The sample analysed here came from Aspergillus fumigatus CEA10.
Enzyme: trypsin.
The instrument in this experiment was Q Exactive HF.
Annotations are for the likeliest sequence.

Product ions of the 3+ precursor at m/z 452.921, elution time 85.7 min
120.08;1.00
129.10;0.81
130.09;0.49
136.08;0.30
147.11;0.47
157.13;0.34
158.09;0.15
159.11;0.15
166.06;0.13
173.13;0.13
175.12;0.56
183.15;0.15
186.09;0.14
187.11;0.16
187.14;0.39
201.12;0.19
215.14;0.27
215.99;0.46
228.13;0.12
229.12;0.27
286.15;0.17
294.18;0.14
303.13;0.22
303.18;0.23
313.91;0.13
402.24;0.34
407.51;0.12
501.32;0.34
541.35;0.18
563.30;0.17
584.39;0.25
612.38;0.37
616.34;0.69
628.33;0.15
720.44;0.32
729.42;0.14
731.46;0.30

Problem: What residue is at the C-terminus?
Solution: Arginine, written R.

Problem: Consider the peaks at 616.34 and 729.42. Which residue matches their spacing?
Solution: Subtraction gives 113.08, which matches the residue mass of leucine or isoleucine (L/I) (113.08).

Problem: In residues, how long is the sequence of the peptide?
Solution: Residue count: 12.

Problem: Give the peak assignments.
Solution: 175.12 y_1+ | 303.18 y_2+ | 402.24 y_3+ | 501.32 y_4+ | 616.34 y_5+ | 729.42 y_6+ | 215.14 b_2+ | 628.33 b_6+ | 158.09 y_1-NH3+ | 286.15 y_2-NH3+ | 563.30 y_10-NH3++ | 187.14 a_2+

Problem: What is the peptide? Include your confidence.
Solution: TLLDNALDVVQR [0.99]

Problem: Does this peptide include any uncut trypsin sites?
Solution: It has none.